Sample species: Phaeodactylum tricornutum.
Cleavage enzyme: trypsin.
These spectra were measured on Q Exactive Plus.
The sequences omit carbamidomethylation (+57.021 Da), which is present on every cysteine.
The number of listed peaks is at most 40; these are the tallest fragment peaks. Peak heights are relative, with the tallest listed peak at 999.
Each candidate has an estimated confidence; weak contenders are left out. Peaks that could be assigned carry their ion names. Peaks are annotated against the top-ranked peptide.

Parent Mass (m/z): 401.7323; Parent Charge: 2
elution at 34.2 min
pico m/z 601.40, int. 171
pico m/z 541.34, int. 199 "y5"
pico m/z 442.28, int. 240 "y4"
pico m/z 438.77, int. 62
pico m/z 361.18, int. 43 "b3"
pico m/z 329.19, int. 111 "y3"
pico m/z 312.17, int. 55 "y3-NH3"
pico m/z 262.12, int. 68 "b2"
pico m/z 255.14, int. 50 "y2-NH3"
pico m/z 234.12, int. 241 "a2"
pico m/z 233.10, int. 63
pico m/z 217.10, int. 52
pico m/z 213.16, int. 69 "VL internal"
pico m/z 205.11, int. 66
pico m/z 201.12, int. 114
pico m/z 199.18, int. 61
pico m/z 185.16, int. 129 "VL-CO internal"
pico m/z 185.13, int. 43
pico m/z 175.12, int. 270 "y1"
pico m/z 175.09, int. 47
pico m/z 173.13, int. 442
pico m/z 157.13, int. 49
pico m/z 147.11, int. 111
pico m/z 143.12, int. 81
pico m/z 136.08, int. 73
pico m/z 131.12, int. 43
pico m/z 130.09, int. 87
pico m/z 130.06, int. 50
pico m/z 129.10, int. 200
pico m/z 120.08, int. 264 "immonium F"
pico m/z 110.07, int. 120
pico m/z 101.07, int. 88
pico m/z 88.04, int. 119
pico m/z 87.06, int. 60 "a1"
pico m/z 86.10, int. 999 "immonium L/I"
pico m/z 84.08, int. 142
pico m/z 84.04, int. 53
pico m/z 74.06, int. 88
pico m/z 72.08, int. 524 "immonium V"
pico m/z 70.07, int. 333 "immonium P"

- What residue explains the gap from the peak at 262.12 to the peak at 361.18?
  Peak-to-peak difference 99.06; matches valine (V), residue mass 99.07.

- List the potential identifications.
  NFVLGPR
Reliability: high, 95%

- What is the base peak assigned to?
  The ion immonium L/I gives the peak at m/z 86.10; it corresponds to the immonium ion of leucine or isoleucine.

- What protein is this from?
  PSP1 C-terminal domain-containing protein (PHATR_43996, B5Y510), residues 636 to 642.